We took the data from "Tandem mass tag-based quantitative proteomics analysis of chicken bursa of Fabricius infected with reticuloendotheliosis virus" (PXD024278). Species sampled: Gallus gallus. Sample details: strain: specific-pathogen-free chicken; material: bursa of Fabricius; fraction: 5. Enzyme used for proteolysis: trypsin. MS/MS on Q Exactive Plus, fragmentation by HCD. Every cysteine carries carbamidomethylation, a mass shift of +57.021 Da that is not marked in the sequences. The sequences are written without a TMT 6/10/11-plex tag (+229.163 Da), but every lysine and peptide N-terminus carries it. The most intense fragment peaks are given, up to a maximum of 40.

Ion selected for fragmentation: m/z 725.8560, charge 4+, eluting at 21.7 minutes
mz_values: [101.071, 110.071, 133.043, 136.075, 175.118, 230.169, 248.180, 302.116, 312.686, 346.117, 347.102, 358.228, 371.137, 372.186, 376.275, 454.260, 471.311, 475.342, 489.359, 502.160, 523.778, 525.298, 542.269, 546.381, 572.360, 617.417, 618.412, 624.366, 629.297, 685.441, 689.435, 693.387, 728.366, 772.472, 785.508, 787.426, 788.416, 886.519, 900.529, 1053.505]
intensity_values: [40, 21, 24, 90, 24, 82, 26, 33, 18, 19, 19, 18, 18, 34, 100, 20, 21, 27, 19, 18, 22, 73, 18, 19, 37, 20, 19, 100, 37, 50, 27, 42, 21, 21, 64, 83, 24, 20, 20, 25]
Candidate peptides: {"HSAVYPTQEELEAVQNM[Oxidation]VSHTER": 0.90}
Molecular formula: C120[13C]4H195N34[15N]O43S
Precursor mass error: -0.8 ppm
Intensity explained: 46%
Backbone bonds with an ion: 8 of 22
Protein's organism: Gallus gallus
Residues the ladder does not order: H1-S2, P6-M17, H20-E22
Fragment annotation:
624.37	b4
136.08	Imm-Y
787.43	b5
230.17	whole tag
525.30	b3
101.07	Imm-Q
629.30	y5
1053.51	y9-CH4SO
175.12	y1
110.07	Imm-H
728.37	y6
454.26	b2
312.69	b4^2+
542.27	y4